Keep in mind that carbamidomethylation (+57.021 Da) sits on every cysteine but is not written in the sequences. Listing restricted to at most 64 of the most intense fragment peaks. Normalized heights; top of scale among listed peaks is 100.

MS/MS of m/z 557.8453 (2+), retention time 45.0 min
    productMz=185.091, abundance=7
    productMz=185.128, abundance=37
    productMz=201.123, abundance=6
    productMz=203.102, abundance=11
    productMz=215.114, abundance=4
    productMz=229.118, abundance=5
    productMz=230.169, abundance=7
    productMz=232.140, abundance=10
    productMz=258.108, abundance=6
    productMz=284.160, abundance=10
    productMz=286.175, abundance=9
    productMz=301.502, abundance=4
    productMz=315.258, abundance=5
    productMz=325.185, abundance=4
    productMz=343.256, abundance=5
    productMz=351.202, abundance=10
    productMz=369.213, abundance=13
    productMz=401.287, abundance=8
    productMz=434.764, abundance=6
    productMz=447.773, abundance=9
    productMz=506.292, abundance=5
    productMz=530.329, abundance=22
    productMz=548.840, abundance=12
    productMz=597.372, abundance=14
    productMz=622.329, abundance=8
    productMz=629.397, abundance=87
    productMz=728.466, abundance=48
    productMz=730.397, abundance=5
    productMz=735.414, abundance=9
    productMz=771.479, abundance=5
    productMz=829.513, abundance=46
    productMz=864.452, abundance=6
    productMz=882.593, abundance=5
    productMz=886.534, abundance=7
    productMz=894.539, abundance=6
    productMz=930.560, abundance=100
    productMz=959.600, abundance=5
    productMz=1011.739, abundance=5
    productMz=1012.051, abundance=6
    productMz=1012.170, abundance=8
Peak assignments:
401.29  y3 +LLR
530.33  y4 +E
629.40  y5 +V
728.47  y6 +V
829.51  y7 +T
930.56  y8 +T
185.13  b2 +AI
286.18  b3 +T
369.21  b4-H2O
548.84  p-H2O++
185.09  TT-H2O internal
201.12  TV internal
203.10  TT internal
229.12  VE internal
Rank 1: AITTVVELLR, probability 99%
Calculated mass: 1113.6758 Da; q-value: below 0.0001
Likely co-fragmented peptide: RIVVEPLELTQAFR/3 at m/z 557.66, with b5 597.37, y5 622.33, y6 735.41, y7 864.45

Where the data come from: The sample analysed here came from Thermochaetoides thermophila. Mitochondrial complex I was purified from the thermophilic fungus Chaetomium thermophilum for a cryo-EM structure study. A single proteomic run checks the protein composition of the purified complex. Recorded for this sample: material: purified mitochondrial complex I. The proteins underwent trypsin digestion. Mass spectrometer: Orbitrap Fusion Lumos. Fragmentation method: HCD.